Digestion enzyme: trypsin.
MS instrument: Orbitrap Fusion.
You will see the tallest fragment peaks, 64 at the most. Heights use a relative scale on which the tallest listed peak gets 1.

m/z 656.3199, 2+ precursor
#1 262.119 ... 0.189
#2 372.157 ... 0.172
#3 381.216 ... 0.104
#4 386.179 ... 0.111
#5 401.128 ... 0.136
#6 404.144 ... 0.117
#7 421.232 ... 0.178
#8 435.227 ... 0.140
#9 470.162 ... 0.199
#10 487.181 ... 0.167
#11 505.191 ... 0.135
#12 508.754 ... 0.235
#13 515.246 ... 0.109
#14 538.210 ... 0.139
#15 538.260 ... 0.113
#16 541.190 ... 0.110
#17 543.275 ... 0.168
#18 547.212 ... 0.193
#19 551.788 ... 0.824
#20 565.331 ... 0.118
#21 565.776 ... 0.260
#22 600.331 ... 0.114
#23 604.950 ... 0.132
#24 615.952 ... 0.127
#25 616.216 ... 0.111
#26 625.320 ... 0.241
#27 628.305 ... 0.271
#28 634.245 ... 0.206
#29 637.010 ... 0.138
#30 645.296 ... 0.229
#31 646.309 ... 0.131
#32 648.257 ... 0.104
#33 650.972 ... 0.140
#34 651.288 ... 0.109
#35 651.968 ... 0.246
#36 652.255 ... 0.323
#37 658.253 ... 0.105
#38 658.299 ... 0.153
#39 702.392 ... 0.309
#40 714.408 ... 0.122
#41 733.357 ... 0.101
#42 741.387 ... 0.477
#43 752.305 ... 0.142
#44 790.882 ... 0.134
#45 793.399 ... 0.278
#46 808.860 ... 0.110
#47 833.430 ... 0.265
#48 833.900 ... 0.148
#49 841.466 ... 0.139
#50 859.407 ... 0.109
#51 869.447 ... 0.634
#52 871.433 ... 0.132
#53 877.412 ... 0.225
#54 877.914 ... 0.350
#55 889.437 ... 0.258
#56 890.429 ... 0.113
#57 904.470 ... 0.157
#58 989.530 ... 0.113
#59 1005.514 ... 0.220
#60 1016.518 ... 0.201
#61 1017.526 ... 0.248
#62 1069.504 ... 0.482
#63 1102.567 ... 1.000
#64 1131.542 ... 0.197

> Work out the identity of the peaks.
386.179 internal DNR, 435.227 b7++, 628.305 b5+, 741.387 b6+, 869.447 b7+, 1016.518 b8+, 1017.526 b8+ M+1, 1069.504 y8+

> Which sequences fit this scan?
IEDNRLQFNY (0.99)

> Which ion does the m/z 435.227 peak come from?
The ion at m/z 435.227 is b7++, corresponding to the first 7 residues (IEDNRLQ), charge 2+.

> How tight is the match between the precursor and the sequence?
Compared with the calculated m/z (656.3200), the error amounts to -0.2 ppm.

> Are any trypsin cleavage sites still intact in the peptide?
1; cleavage was missed after R5.